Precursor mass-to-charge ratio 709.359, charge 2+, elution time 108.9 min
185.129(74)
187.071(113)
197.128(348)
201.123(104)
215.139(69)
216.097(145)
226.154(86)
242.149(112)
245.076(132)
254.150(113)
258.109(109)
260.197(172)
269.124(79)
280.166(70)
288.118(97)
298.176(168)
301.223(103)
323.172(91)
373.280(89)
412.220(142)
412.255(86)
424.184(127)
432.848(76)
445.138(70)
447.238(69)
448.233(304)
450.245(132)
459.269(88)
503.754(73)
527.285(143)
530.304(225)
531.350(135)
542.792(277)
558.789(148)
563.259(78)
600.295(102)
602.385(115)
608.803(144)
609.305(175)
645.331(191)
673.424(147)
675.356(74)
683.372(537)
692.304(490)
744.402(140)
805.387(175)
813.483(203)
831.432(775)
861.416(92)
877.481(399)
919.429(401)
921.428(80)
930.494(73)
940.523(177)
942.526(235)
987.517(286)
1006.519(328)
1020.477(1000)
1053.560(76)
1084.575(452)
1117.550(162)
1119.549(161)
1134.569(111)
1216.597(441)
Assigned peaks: 187.071 b2, 254.150 int. PGV, 323.172 y7²⁺, 459.269 y5, 530.304 y6, 542.792 y12²⁺, 645.331 y7, 744.402 y8, 831.432 y9, 930.494 y10, 987.517 y11, 1084.575 y12
Possible sequences:
1. GEFPGVSVDAGGGLR (0.99)
Modifications: none
Elemental formula: C61H96N18O21
Bond coverage: 9 of 14
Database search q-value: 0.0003
Protein match: Bacteriochlorophyll a protein (fmoA, Q46393)
Residues: 271-285
Protein's organism: Chlorobaculum tepidum
Measured neutral mass: 1416.703 Da
Likely also present: SIPVTNIEDAAMR, 2+, precursor 708.86. Ions: 201.123 b2, 298.176 b3, 448.233 y4, 563.259 y5, 692.304 y6, 805.387 y7, 919.429 y8, 1020.477 y9, 1119.549 y10, 1216.597 y11

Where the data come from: Organism(s): Chlorobaculum tepidum TLS. Recorded for this sample: material: whole cell lysate; time: 40 hours post incubation. Digestion enzyme: trypsin. Ions fragmented via HCD.